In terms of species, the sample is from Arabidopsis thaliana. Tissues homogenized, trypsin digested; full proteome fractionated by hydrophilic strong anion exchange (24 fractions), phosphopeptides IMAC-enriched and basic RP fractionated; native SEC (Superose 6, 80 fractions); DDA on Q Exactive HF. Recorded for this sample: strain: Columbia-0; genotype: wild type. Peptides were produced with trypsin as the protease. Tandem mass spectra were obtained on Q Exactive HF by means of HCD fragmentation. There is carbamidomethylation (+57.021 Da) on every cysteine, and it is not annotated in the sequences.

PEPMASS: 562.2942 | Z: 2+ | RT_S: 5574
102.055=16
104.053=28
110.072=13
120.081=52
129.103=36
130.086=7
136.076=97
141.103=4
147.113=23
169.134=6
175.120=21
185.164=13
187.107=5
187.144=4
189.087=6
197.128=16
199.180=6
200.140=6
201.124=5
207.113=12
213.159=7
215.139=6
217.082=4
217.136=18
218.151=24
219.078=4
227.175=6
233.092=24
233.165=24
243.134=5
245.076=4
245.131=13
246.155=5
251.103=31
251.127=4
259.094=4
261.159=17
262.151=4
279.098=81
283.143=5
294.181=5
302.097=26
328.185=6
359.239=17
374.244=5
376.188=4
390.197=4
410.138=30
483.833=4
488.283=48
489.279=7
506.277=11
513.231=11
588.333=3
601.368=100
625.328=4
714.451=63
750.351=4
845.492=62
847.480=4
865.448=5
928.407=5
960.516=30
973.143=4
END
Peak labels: y1 +R (175.120), y2 +A (246.155), y3 +L (359.239), y4 +E (488.283), y5 +L (601.368), y6 +L (714.451), y7 +M (845.492), y8 +D (960.516), b2 +YD (279.098), b3 +M (410.138), a2 (251.103), internal LL-CO (199.180), internal LE-CO (215.139), internal ML-CO (217.136), internal LL (227.175), internal LE (243.134), internal ML (245.131), E immonium (102.055), M immonium (104.053), Y immonium (136.076)
Match: YDMLLELAR
Confidence: firm, 99%
PTMs: none
Formula: C50H82N12O15S
Precursor mass error: -0.4 ppm
Explained intensity: 61%
Backbone bonds with an ion: 8 of 8
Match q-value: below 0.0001
Order not shown by the fragments: none